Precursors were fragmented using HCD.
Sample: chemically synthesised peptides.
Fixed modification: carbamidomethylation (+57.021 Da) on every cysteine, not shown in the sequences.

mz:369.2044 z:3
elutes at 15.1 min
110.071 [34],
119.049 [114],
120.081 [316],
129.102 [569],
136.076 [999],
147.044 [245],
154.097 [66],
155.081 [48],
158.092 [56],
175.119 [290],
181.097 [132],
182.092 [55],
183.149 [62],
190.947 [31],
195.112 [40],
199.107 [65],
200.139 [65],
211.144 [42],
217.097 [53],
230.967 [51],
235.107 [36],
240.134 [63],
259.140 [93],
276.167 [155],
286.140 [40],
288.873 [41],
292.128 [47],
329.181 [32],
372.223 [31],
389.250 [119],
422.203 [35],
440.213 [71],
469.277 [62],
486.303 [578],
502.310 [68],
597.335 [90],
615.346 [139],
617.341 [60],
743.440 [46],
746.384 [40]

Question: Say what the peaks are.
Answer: 175.119 is y1+; 276.167 is y2+; 389.250 is y3+; 486.303 is y4+; 615.346 is y5+; 743.440 is y6+; 372.223 is y6++; 292.128 is b2+; 158.092 is y1-NH3+; 259.140 is y2-NH3+; 469.277 is y4-NH3+; 597.335 is y5-H2O+; 183.149 is int. PL-CO; 200.139 is int. AK; 211.144 is int. PL; 329.181 is int. AKE; 136.076 is Y immonium

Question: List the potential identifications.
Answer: YQAKEPLTR (secure, 99%)

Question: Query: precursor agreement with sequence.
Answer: Expected m/z 369.2049; deviation -1.3 ppm.